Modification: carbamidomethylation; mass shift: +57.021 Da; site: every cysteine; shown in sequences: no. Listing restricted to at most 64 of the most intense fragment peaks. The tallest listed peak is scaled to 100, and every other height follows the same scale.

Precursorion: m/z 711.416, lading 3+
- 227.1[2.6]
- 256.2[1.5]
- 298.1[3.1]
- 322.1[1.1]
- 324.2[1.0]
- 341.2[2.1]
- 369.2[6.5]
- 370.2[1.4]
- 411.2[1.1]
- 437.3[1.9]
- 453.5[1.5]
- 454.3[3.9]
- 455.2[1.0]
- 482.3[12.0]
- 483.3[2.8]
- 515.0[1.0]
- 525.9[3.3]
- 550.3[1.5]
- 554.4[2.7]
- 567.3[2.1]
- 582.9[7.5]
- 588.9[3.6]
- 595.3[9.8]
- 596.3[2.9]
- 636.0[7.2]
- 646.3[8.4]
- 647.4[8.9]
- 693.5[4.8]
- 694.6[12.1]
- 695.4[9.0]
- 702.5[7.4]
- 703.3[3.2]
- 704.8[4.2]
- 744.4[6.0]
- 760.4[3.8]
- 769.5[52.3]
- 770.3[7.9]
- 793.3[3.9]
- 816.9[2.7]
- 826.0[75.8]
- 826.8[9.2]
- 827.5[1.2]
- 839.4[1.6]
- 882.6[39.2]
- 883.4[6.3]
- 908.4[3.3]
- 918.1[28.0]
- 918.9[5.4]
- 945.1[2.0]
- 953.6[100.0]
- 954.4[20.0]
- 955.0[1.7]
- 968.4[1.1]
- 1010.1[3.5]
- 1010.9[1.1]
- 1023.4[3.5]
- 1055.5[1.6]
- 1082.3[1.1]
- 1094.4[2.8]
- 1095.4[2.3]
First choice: LLAALLEDEGGSGR[Label:13C(6)]PLLQAAK[Label:2H(4)]
Assignment confidence: high, 99%
Modifications: a heavy SILAC label on R14 and a SILAC label on K21; Calculated mass: 2131.2246 Da; Matched intensity: 74%; Bonds covered: 12 of 20; Protein match: Talin-1 (TLN1, Q9Y490); Organism: Homo sapiens; Order taken from the database: S12-R14, P15-K21
Fragment annotation: 227.1 b2 | 298.1 b3 | 341.2 a4 | 369.2 b4 | 370.2 b4+i | 482.3 b5 | 483.3 b5+i | 525.9 y10(2+) | 554.4 y11(2+) | 567.3 a6 | 595.3 b6 | 596.3 b6+i | 647.4 y6 or y13(2+) | 694.6 b14(2+) | 704.8 y14(2+) | 744.4 y7 | 760.4 y15-18(2+) | 769.5 y15(2+) | 816.9 y16-18(2+) | 826.0 y16(2+) | 839.4 b8 | 882.6 y17(2+) | 918.1 y18(2+) | 953.6 y19(2+) | 968.4 b9 | 1010.1 y20(2+)

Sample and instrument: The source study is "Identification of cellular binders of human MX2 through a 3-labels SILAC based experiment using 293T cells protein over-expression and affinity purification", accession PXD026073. Species sampled: Homo sapiens. Experimental condition: strain: 293T; material: cell lysate; extract: streptavidin affinity purification. Enzymatic digestion was performed using trypsin. Data acquired on LTQ Orbitrap Velos. Fragment tolerance: 0.5 m/z.